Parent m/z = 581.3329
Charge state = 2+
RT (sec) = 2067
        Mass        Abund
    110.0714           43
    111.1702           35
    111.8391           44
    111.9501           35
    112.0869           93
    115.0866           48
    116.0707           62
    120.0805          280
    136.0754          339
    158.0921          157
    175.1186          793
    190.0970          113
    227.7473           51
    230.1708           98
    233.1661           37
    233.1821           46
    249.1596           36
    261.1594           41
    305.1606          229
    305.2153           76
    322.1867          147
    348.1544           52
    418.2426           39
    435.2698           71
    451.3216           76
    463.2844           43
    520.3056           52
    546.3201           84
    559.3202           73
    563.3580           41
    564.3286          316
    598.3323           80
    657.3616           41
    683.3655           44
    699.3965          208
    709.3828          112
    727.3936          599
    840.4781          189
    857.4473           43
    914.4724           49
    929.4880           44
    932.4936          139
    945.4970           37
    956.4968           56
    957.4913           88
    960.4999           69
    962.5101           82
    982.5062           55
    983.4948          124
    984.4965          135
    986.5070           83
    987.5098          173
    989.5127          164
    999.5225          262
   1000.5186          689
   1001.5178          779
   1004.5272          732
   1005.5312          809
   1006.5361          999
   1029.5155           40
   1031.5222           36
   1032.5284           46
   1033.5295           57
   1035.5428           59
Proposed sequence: (tmtpro)-GTTYIFR - 99%
Chemical formula: C48[13C]7H85N11[15N]2O14 | Explained intensity: 36% | Bond coverage: 5 of 6 | Order taken from the database: G1-T2
Annotation: 112.09 immonium R-NH3, 120.08 immonium F, 136.08 immonium Y, 158.09 y1-NH3, 175.12 y1, 305.16 y2-NH3, 305.22 whole tag, 322.19 y2, 418.24 y3-NH3, 435.27 y3, 463.28 b2, 546.32 b3-H2O, 564.33 b3, 598.33 y4, 699.40 a4, 709.38 b4-H2O, 727.39 b4, 840.48 b5

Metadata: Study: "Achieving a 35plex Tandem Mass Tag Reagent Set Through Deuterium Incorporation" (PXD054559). Derived from Homo sapiens. Sample conditions: material: cells. Enzyme used for proteolysis: trypsin. Peptide fragmentation: HCD.